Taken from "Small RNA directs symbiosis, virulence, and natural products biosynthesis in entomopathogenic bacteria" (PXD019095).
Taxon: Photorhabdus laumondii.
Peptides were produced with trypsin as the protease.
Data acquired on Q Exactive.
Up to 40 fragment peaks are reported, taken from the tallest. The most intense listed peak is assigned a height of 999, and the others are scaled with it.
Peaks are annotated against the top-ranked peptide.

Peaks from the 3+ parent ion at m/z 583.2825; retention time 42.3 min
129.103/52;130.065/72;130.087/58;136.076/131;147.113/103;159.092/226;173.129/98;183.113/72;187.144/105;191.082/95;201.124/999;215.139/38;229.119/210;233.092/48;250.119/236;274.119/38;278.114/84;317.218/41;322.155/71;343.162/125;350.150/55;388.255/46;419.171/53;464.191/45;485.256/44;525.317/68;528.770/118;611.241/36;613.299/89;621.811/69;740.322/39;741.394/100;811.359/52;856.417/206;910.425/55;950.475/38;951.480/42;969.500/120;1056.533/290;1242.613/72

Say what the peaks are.
* 147.113 = y1
* 317.218 = y3
* 388.255 = y4
* 525.317 = y5
* 741.394 = y7
* 856.417 = y8
* 969.500 = y9
* 485.256 = y9(2+)
* 1056.533 = y10
* 528.770 = y10(2+)
* 1242.613 = y11
* 621.811 = y11(2+)
* 229.119 = b2
* 343.162 = b3
* 129.103 = y1-H2O
* 130.087 = y1-NH3
* 613.299 = y11-NH3(2+)
* 201.124 = a2
* 250.119 = internal NY-CO
* 274.119 = internal WS
* 278.114 = internal NY
* 322.155 = internal YW-CO
* 350.150 = internal YW
* 464.191 = internal NYW
* 136.076 = immonium Y
* 159.092 = immonium W

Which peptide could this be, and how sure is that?
DLNYWSLDSEHAAVK, near certain, 99%

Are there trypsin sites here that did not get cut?
No missed cleavages.